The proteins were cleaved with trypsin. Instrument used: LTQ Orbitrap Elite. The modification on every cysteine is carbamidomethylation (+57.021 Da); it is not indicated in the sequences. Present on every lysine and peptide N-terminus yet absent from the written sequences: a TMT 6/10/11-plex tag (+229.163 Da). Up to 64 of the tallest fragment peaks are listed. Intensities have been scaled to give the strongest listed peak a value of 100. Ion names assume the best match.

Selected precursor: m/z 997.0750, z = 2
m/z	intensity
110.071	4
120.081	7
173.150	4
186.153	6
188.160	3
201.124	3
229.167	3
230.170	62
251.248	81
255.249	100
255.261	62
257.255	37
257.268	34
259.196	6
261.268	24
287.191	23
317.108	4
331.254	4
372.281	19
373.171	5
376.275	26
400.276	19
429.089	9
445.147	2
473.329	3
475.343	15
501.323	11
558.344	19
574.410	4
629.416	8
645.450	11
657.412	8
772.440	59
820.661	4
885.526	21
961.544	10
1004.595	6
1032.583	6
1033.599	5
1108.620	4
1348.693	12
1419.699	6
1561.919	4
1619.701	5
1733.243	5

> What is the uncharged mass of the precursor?
That works out to 1992.135 Da: (m/z − 1.00728) × 2.

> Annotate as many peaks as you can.
y1 376.28, y2 475.34, y3 574.41, y4 645.45, y8 961.54, y9 1108.62, b1 287.19, b2 400.28, b3 501.32, b4 558.34, b5 657.41, b6 772.44, b7 885.53, b8 1032.58, b12 1348.69, a1 259.20, a2 372.28, a3 473.33, a5 629.42, a8 1004.60, internal GGSD 317.11, internal TGVD 373.17, Imm-F 120.08, cleaved tag 230.17

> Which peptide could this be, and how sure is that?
{"GITGVDLFGGSDAVVK": "99%"}

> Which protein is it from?
Coatomer subunit alpha (A0A3Q2DRP1), residues 183 to 198.

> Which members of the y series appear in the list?
y1, y2, y3, y4, y8 and y9.